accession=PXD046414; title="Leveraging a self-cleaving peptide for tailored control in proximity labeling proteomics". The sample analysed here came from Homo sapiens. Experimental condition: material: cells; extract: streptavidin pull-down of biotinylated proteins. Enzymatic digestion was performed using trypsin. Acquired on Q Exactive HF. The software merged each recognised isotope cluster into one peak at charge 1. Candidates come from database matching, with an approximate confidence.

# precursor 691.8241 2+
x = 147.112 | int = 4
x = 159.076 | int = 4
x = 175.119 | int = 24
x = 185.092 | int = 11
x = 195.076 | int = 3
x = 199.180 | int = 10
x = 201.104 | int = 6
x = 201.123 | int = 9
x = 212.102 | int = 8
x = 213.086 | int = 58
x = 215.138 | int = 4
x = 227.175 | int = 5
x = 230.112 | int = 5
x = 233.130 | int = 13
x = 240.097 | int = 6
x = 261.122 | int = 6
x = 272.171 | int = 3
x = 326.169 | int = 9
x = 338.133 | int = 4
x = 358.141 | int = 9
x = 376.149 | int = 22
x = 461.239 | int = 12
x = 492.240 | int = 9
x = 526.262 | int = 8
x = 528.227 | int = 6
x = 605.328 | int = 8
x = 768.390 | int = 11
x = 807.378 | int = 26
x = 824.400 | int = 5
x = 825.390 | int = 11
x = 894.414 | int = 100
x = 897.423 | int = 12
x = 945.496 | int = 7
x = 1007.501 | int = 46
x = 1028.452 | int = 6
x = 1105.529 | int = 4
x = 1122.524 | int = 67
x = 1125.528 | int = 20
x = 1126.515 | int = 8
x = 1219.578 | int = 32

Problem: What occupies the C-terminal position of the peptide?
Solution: Arginine, i.e. R.

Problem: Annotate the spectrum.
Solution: 175.119 (y(1)) | 492.240 (y(4)) | 605.328 (y(5)) | 807.378 (y(7)) | 894.414 (y(8)) | 1007.501 (y(9)) | 1122.524 (y(10)) | 1219.578 (y(11)) | 261.122 (b(2)) | 376.149 (b(3)) | 358.141 (b(3)-H2O) | 233.130 (a(2)) | 185.092 (internal PD-CO) | 201.123 (internal IS) | 213.086 (internal PD) | 326.169 (internal PDI) | 528.227 (internal PDISD)

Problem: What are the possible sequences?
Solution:
1) YPDISDSISTER	almost certain, 99%

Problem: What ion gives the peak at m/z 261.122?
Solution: The signal at m/z 261.122 is annotated b(2): the first 2 residues (YP), charge 1+.